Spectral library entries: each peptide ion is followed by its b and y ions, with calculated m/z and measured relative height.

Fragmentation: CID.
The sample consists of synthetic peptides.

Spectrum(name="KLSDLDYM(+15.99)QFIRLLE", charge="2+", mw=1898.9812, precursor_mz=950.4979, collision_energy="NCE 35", peakList={444.245: (6, "b(4)"), 530.330: (11, "y(4)"), 557.329: (3, "b(5)"), 643.414: (6, "y(5)"), 672.356: (12, "b(6)"), 728.879: (2, "y(11)²⁺"), 763.887: (9, "b(12)²⁺"), 786.392: (1, "y(12)²⁺"), 790.482: (7, "y(6)"), 820.429: (20, "b(13)²⁺"), 835.420: (5, "b(7)"), 876.971: (43, "b(14)²⁺"), 886.450: (3, "y(14)²⁺"), 918.541: (100, "y(7)"), 982.455: (2, "b(8)"), 1065.576: (4, "y(8)"), 1110.514: (2, "b(9)"), 1228.639: (16, "y(9)"), 1257.582: (2, "b(10)"), 1343.666: (6, "y(10)"), 1370.666: (6, "b(11)"), 1456.750: (7, "y(11)"), 1571.777: (2, "y(12)"), 1658.809: (5, "y(13)"), 1771.894: (1, "y(14)")})

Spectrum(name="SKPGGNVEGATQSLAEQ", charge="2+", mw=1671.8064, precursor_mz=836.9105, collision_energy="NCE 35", peakList={276.119: (8, "y(2)"), 347.156: (12, "y(3)"), 427.230: (1, "b(5)"), 449.225: (1, "b(10)²⁺"), 460.240: (7, "y(4)"), 499.749: (2, "b(11)²⁺"), 541.273: (4, "b(6)"), 547.272: (17, "y(5)"), 563.778: (2, "b(12)²⁺"), 607.294: (2, "b(13)²⁺"), 640.341: (19, "b(7)"), 663.836: (11, "b(14)²⁺"), 675.331: (13, "y(6)"), 699.355: (17, "b(15)²⁺"), 763.876: (100, "b(16)²⁺"), 769.384: (35, "b(8)"), 776.378: (23, "y(7)"), 793.394: (6, "y(16)²⁺"), 826.405: (5, "b(9)"), 897.442: (37, "b(10)"), 904.437: (17, "y(9)"), 998.490: (20, "b(11)"), 1033.480: (15, "y(10)"), 1126.549: (40, "b(12)"), 1132.548: (2, "y(11)"), 1213.581: (20, "b(13)"), 1326.665: (66, "b(14)"), 1397.702: (66, "b(15)"), 1457.687: (79, "y(15)"), 1526.745: (26, "b(16)")})

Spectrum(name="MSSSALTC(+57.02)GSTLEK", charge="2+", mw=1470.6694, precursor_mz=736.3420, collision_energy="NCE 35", peakList={219.080: (1, "b(2)"), 276.155: (5, "y(2)"), 306.112: (2, "b(3)"), 389.239: (5, "y(3)"), 393.144: (1, "b(4)"), 464.181: (7, "b(5)"), 490.287: (14, "y(4)"), 540.274: (2, "y(10)²⁺"), 577.265: (23, "b(6)"), 583.790: (13, "y(11)²⁺"), 627.306: (10, "y(12)²⁺"), 634.341: (33, "y(6)"), 670.822: (4, "y(13)²⁺"), 678.313: (6, "b(7)"), 794.371: (51, "y(7)"), 838.343: (6, "b(8)"), 895.419: (100, "y(8)"), 982.397: (6, "b(10)"), 1008.503: (57, "y(9)"), 1079.540: (15, "y(10)"), 1083.445: (2, "b(11)"), 1166.572: (9, "y(11)"), 1196.529: (6, "b(12)"), 1253.604: (10, "y(12)"), 1325.571: (10, "b(13)"), 1340.636: (2, "y(13)")})

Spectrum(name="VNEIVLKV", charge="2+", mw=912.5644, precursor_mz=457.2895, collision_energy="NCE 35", peakList={214.119: (27, "b(2)"), 229.670: (4, "y(4)²⁺"), 246.181: (42, "y(2)"), 343.161: (28, "b(3)"), 350.734: (1, "y(6)²⁺"), 359.265: (27, "y(3)"), 398.750: (100, "b(7)²⁺"), 407.755: (3, "y(7)²⁺"), 555.314: (26, "b(5)"), 571.418: (33, "y(5)"), 668.398: (70, "b(6)"), 700.460: (54, "y(6)"), 796.493: (45, "b(7)"), 814.503: (14, "y(7)")})

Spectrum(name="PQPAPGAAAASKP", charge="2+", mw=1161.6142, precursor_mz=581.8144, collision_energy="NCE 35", peakList={226.119: (30, "b(2)"), 244.166: (1, "y(2)"), 385.214: (1, "y(9)²⁺"), 394.208: (8, "b(4)"), 469.259: (8, "y(11)²⁺"), 473.272: (2, "y(5)"), 491.261: (1, "b(5)"), 524.283: (19, "b(12)²⁺"), 533.288: (7, "y(12)²⁺"), 544.309: (2, "y(6)"), 548.283: (2, "b(6)"), 619.320: (1, "b(7)"), 690.357: (2, "b(8)"), 761.394: (2, "b(9)"), 769.420: (12, "y(9)"), 832.431: (3, "b(10)"), 840.457: (2, "y(10)"), 919.463: (8, "b(11)"), 937.510: (100, "y(11)"), 1047.558: (10, "b(12)")})

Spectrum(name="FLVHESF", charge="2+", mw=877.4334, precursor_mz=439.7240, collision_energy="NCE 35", peakList={166.086: (16, "y(1)"), 253.118: (5, "y(2)"), 261.160: (34, "b(2)"), 357.184: (4, "b(6)²⁺"), 360.228: (1, "b(3)"), 366.190: (4, "y(6)²⁺"), 382.161: (2, "y(3)"), 497.287: (4, "b(4)"), 519.220: (8, "y(4)"), 618.288: (100, "y(5)"), 626.330: (6, "b(5)"), 713.362: (28, "b(6)"), 731.372: (9, "y(6)")})